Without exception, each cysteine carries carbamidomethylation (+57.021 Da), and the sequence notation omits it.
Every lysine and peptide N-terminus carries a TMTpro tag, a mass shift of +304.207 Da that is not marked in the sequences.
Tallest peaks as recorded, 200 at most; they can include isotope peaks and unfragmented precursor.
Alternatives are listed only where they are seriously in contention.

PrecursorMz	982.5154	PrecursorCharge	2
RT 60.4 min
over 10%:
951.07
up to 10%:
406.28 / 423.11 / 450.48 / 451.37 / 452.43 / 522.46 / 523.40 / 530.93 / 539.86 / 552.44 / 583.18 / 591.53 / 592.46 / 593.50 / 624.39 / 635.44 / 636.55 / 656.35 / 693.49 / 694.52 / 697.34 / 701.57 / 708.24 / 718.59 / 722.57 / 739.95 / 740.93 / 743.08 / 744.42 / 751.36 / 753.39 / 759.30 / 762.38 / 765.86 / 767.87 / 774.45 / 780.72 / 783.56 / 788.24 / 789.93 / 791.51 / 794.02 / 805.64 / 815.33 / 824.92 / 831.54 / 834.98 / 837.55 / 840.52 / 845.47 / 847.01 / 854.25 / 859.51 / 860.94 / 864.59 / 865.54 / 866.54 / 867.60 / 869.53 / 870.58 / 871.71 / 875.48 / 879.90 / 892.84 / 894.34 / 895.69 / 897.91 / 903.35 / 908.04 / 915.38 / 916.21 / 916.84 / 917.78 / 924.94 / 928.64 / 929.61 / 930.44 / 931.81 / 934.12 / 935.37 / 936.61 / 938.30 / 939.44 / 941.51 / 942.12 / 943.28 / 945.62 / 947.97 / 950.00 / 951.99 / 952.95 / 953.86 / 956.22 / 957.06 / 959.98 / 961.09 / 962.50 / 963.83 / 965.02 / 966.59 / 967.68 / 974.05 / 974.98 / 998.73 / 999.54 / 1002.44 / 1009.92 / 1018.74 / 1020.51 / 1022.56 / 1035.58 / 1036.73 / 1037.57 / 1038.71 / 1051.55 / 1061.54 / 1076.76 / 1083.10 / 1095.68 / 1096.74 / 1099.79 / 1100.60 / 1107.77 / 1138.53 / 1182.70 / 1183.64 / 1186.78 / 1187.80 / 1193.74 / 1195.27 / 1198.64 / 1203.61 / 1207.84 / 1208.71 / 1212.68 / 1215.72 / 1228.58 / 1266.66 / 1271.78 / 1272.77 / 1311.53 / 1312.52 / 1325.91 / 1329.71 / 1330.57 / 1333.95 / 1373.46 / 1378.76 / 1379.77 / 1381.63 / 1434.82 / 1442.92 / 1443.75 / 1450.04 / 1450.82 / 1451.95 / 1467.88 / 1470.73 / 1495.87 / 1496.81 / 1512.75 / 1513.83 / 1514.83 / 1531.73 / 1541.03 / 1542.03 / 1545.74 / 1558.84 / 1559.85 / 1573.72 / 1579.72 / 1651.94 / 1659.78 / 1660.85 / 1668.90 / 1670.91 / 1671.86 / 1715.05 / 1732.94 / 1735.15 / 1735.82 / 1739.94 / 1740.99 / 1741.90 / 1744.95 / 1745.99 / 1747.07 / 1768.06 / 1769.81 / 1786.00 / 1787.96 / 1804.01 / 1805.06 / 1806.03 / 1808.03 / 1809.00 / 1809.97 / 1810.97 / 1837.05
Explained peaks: 451.37 is y1, 522.46 is y2, 1099.79 is y7, 865.54 is b5, 1513.83 is b11, 452.43 is y1 iso1, 523.40 is y2 iso1
Hits:
1. TWTGDTESM[Oxidation]IAK 0.85
PTMs: oxidation on M9
Formula: C73[13C]14H140N16[15N]4O28S
Calculated monoisotopic mass: 1963.0218 Da
Cleavages seen: 3 of 11
Measured neutral mass: 1963.016 Da

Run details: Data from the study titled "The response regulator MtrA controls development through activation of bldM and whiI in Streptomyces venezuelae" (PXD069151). Organism: Streptomyces venezuelae. Conditions of this sample: strain: NRRL B-65442; material: mycelium from agar colonies; time: 5 days; mixed channels: wild type and mtrA deletion, each on MYM agar and R2YE agar; genome: NZ_CP018074.1. Peptides were produced with trypsin as the protease. Instrument used: Orbitrap Eclipse. Fragmentation used: CID. Expect fragment mass errors of up to 0.5 m/z.